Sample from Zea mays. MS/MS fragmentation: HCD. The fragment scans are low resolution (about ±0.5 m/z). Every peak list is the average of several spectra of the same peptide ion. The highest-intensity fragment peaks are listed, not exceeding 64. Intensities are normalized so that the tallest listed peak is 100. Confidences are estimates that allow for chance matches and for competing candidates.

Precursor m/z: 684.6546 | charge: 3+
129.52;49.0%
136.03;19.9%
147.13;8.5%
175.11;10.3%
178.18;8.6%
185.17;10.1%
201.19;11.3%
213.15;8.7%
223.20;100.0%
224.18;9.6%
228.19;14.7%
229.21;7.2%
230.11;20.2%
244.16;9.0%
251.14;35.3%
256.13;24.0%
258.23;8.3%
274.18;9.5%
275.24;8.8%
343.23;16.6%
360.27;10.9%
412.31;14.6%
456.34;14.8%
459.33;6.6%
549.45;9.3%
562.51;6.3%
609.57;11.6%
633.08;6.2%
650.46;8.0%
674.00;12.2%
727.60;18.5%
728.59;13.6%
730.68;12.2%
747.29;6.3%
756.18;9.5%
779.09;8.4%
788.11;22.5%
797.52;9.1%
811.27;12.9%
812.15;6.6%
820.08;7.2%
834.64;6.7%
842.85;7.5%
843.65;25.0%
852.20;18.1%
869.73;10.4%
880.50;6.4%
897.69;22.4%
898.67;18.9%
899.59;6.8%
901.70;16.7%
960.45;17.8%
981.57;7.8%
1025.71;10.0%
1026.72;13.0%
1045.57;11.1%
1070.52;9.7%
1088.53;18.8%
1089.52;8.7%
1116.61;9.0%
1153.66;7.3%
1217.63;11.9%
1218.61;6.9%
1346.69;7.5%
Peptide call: SYVQDIETATM(ox)FTHHQK
ID confidence: secure, 99%
Molecular formula: C89H134N24O30S
Theoretical neutral mass: 2050.9418 Da
Share of listed intensity explained: 42%
Stretches of unproven order: S1-Y2, T10-M11, H15-Q16
Explained peaks:
147.13 y1
412.31 y3
549.45 y4
650.46 y5
797.52 y6
1045.57 y8
1116.61 y9
1217.63 y10
609.57 y10(2+)
1346.69 y11
674.00 y11(2+)
730.68 y12(2+)
788.11 y13(2+)
852.20 y14(2+)
901.70 y15(2+)
251.14 b2
258.23 y2-17
779.09 y13-18(2+)
842.85 y14-18(2+)
880.50 b15-18(2+)
223.20 a2
136.03 imm(Y)
1218.61 y10 isotope